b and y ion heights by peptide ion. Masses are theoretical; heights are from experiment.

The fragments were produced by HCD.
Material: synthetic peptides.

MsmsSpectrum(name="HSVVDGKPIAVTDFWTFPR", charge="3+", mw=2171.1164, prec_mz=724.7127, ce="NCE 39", peaks=[(175.119, 12, "y1"), (225.098, 100, "b2"), (272.172, 28, "y2"), (298.145, 2, "b6++"), (324.167, 41, "b3"), (353.687, 2, "y5++"), (362.193, 2, "b7++"), (410.719, 15, "b8++"), (419.240, 15, "y3"), (423.235, 27, "b4"), (467.261, 3, "b9++"), (502.780, 3, "b10++"), (520.288, 21, "y4"), (538.262, 25, "b5"), (552.314, 1, "b11++"), (595.283, 11, "b6"), (660.351, 1, "b13++"), (706.367, 21, "y5"), (723.378, 16, "b7"), (725.380, 3, "y12++"), (853.436, 51, "y6"), (875.452, 1, "y15++"), (968.462, 17, "y7"), (1069.510, 36, "y8"), (1168.579, 23, "y9"), (1239.616, 37, "y10"), (1352.700, 8, "y11"), (1449.753, 26, "y12")])

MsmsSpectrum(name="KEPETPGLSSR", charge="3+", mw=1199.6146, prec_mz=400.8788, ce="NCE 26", peaks=[(175.119, 5, "y1"), (231.637, 2, "y4++"), (258.145, 5, "b2"), (262.151, 5, "y2"), (293.148, 2, "b5++"), (308.674, 100, "y6++"), (349.183, 41, "y3"), (355.198, 2, "b3"), (359.198, 14, "y7++"), (370.185, 2, "b7++"), (462.267, 19, "y4"), (472.246, 1, "y9++"), (484.240, 28, "b4"), (519.289, 63, "y5"), (585.288, 33, "b5"), (616.341, 44, "y6"), (739.362, 12, "b7")])

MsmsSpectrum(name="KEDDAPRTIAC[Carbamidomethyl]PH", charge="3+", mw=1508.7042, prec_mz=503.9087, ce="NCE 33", peaks=[(156.077, 100, "y1"), (253.130, 85, "y2"), (258.145, 4, "b2"), (406.698, 2, "b7++"), (413.160, 7, "y3"), (457.222, 1, "b8++"), (476.245, 13, "y8++"), (484.197, 9, "y4"), (488.199, 8, "b4"), (511.764, 44, "y9++"), (513.764, 5, "b9++"), (549.283, 14, "b10++"), (559.236, 2, "b5"), (569.277, 22, "y10++"), (597.281, 3, "y5"), (626.791, 35, "y11++"), (629.298, 14, "b11++"), (691.312, 65, "y12++"), (698.329, 3, "y6"), (951.483, 3, "y8")])

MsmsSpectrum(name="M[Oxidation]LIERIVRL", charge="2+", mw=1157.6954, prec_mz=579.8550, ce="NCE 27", peaks=[(132.102, 9, "y1"), (261.127, 29, "b2"), (288.203, 9, "y2"), (328.732, 85, "y5++"), (374.211, 25, "b3"), (386.723, 6, "b6++"), (387.271, 12, "y3"), (436.257, 8, "b7++"), (449.795, 10, "y7++"), (500.355, 15, "y4"), (503.253, 13, "b4"), (514.308, 100, "b8++"), (656.457, 16, "y5"), (659.354, 11, "b5"), (772.439, 9, "b6"), (871.507, 26, "b7")])

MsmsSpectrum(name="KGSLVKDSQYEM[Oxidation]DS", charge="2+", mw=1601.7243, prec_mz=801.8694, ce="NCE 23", peaks=[(186.124, 3, "b2"), (273.156, 2, "b3"), (368.112, 21, "y3"), (386.240, 4, "b4"), (485.308, 13, "b5"), (497.155, 10, "y4"), (613.403, 12, "b6"), (618.317, 8, "b11++"), (660.218, 10, "y5"), (691.835, 34, "b12++"), (728.430, 13, "b7"), (737.822, 4, "y13++"), (749.348, 100, "b13++"), (788.277, 2, "y6"), (815.462, 2, "b8"), (875.309, 11, "y7"), (943.521, 12, "b9"), (990.336, 3, "y8"), (1106.584, 15, "b10"), (1118.431, 8, "y9"), (1217.499, 2, "y10"), (1235.627, 15, "b11"), (1474.637, 6, "y13")])

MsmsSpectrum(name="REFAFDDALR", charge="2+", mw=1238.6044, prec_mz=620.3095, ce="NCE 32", peaks=[(175.119, 61, "y1"), (286.151, 7, "b2"), (288.203, 3, "y2"), (359.240, 100, "y3"), (433.219, 3, "b3"), (441.193, 3, "b7++"), (474.267, 62, "y4"), (476.712, 1, "b8++"), (504.257, 7, "b4"), (589.294, 4, "y5"), (651.325, 7, "b5"), (736.362, 7, "y6"), (766.352, 52, "b6"), (807.400, 8, "y7"), (881.379, 91, "b7"), (952.416, 31, "b8"), (954.468, 19, "y8"), (1065.500, 22, "b9"), (1083.510, 21, "y9")])

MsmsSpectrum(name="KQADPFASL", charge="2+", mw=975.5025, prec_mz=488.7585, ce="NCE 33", peaks=[(132.102, 56, "y1"), (219.134, 100, "y2"), (257.161, 3, "b2"), (270.642, 4, "b5++"), (290.171, 3, "y3"), (328.198, 10, "b3"), (344.177, 3, "b6++"), (379.695, 4, "b7++"), (423.211, 3, "b8++"), (443.225, 47, "b4"), (534.292, 3, "y5"), (540.278, 29, "b5"), (687.346, 57, "b6"), (758.383, 50, "b7"), (845.415, 13, "b8")])

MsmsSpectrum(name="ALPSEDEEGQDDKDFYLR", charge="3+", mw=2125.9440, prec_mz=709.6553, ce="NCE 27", peaks=[(185.128, 16, "b2"), (478.745, 6, "y7++"), (598.335, 6, "y4"), (628.799, 6, "y10++"), (693.320, 3, "y11++"), (713.362, 6, "y5"), (757.842, 6, "y12++"), (815.355, 12, "y13++"), (871.368, 3, "b8"), (879.876, 19, "y14++"), (923.392, 44, "y15++"), (928.389, 6, "b9"), (971.919, 100, "y16++")])